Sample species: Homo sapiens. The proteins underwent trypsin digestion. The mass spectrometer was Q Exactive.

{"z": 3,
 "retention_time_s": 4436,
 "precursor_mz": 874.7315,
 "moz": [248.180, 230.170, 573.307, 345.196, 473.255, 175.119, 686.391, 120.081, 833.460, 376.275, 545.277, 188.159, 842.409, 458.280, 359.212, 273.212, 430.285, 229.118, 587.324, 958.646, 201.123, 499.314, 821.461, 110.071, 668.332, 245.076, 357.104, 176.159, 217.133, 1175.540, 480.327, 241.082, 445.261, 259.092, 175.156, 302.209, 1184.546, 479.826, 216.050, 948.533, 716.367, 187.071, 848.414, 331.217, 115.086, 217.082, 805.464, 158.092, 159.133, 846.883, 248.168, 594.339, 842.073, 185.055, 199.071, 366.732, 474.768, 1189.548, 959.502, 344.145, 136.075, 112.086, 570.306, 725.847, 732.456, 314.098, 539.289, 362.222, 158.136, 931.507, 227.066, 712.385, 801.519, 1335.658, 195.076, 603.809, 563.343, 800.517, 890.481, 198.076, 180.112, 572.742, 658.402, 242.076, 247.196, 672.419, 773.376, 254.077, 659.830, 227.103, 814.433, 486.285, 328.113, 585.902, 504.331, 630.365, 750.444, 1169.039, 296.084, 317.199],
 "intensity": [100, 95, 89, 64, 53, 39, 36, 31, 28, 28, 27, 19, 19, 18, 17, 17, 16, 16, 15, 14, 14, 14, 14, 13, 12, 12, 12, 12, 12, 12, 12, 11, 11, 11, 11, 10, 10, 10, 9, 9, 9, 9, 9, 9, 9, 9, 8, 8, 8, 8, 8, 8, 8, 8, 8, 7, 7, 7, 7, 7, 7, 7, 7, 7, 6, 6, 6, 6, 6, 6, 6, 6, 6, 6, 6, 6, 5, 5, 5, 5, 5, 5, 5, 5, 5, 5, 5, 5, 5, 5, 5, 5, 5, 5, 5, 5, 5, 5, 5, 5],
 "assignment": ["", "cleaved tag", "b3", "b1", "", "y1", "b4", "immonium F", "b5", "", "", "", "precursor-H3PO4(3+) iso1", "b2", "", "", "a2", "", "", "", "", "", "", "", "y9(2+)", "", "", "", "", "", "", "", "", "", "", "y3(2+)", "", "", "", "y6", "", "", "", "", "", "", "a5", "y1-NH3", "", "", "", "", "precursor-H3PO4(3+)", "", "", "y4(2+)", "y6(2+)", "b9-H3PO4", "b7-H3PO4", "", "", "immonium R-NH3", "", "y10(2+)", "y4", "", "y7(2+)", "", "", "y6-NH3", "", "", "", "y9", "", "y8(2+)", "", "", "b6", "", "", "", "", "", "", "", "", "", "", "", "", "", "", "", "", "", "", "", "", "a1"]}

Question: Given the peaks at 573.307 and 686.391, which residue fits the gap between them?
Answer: Peak-to-peak difference 113.084; matches leucine or isoleucine (L/I), residue mass 113.084.

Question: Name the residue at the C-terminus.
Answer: It is arginine (R).

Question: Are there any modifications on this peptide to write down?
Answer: Yes, it has a TMT 6/10/11-plex tag on the N-terminus, phosphorylation on S7 and a TMT 6/10/11-plex tag on K17.

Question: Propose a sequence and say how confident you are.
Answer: [TMT6plex]-DIDLFGS[Phospho]DDEEESEEAK[TMT6plex]R
P(correct): 0.99

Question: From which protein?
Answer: Elongation factor 1-beta (EEF1B2, P24534), residues 100 to 117.

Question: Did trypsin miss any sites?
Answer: Yes, 1; the enzyme did not cut after K17.

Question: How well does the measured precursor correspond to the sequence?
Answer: The m/z calculates to 874.7335, so the error is -2.3 ppm.